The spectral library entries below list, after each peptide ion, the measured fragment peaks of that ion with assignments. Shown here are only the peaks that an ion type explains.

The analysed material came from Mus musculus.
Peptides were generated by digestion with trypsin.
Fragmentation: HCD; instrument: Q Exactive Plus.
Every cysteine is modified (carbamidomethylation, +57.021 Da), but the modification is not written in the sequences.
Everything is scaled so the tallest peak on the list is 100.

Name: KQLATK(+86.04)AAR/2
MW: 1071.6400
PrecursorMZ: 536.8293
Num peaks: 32
101.071 4 imm(Q)
101.108 3 a1
175.119 12 y1
212.140 2 b4-H2O++
214.156 3 internal-QL-CO
239.151 12 b2-H2O
240.135 16 b2-NH3
242.152 3 internal-QL
246.157 3 y2
257.163 7 b2
316.188 2 internal-TK(+86.04)
317.193 6 y3
343.205 1 y6-H2O++
352.238 3 b3-H2O
353.221 3 b3-NH3
369.217 2 internal-ATK(+86.04)-H2O
370.248 4 b3
387.227 3 internal-ATK(+86.04)
458.261 2 internal-ATK(+86.04)A
463.775 8 y8-H2O++
514.297 2 y4-NH3
527.827 2 p-H2O++
528.318 6 p-NH3++
531.327 7 y4
632.375 19 y5
703.413 50 y6
798.486 3 y7-H2O
799.475 2 y7-NH3
816.497 100 y7
926.545 4 y8-H2O
927.531 15 y8-NH3
944.556 62 y8
Conf.: 0.90

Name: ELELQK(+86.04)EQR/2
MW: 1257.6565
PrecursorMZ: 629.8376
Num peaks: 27
101.071 6 imm(Q)
102.055 28 a1
158.092 5 y1-NH3
175.119 25 y1
215.140 100 a2
225.124 40 b2-H2O
242.149 6 internal-LQ
243.134 36 b2
286.153 7 y2-NH3
303.178 25 y2
343.200 4 internal-QK(+86.04)
344.184 6 a3
354.167 19 b3-H2O
372.178 14 b3
378.705 7 y5-H2O++
414.211 3 y3-H2O
432.221 34 y3
472.239 3 internal-QK(+86.04)E
585.326 5 internal-ELQK(+86.04)
646.354 60 y4
756.403 16 y5-H2O
757.391 23 y5-NH3
774.413 72 y5
887.498 70 y6
998.535 11 y7-H2O
999.509 10 y7-NH3
1016.540 66 y7
Conf.: 0.90

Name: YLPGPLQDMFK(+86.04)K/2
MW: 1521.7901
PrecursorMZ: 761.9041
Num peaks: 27
120.081 16 imm(F)
127.086 23 internal-PG-CO
129.102 16 y1-H2O
130.086 9 y1-NH3
136.076 100 imm(Y)
147.113 34 y1
155.082 51 internal-PG
183.150 33 internal-LP-CO
211.144 19 internal-LP
249.160 85 a2
252.135 17 internal-PGP
277.156 16 b2
339.204 21 internal-PLQ
361.245 49 y2
362.208 21 internal-FK(+86.04)
365.218 20 internal-LPGP
508.318 31 y3
546.793 29 y8++
608.305 36 internal-PGPLQD
623.830 76 y10++
639.357 53 y4
754.383 83 y5
864.432 18 y6-H2O
865.421 48 y6-NH3
882.446 37 y6
995.520 23 y7
1246.650 39 y10
Conf.: 0.90

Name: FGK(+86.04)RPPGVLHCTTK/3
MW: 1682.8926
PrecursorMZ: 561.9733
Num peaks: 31
110.071 30 imm(H)
120.081 100 imm(F)
129.103 23 y1-H2O
130.086 9 y1-NH3
147.113 17 y1
177.102 5 a2
248.161 6 y2
298.097 5 internal-HC
323.654 8 y5++
349.210 7 y3
380.198 4 y6++
391.239 8 a3
428.261 8 internal-GK(+86.04)R
509.238 19 y4
575.339 8 b4
588.344 5 b10++
633.343 5 y11++
646.300 19 y5
740.411 5 y12++
740.914 6 y12++ iso1
759.385 9 y6
759.915 7 y13-H2O++
760.407 11 b13-H2O++
768.925 38 y13++
826.458 11 b7
908.496 5 b8-NH3
915.479 5 y8
925.526 13 b8
1020.585 6 b9-H2O
1038.624 12 b9
1109.584 7 y10
Conf.: 0.90

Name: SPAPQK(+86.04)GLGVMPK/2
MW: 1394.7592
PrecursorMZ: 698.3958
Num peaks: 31
101.071 5 imm(Q)
104.053 7 imm(M)
129.102 21 y1-H2O
130.086 5 y1-NH3
141.103 4 internal-PA-CO
147.113 22 y1
157.098 40 a2
169.097 6 internal-PA
185.093 69 b2
226.119 22 internal-PQ
226.155 14 y2-H2O
238.119 13 b3-H2O
244.166 100 y2
256.130 27 b3
353.185 4 b4
375.209 16 y3
385.244 4 internal-K(+86.04)GL
440.252 19 internal-PQK(+86.04)
531.295 7 y5
570.829 43 y10++
610.358 8 internal-PQK(+86.04)GL
644.386 6 y6
667.383 11 internal-PQK(+86.04)GLG
701.405 15 y7
915.541 19 y8
922.503 6 b9
1021.568 8 b10
1043.599 6 y9
1135.578 7 b11-NH3
1140.650 27 y10
1211.679 10 y11
Conf.: 0.90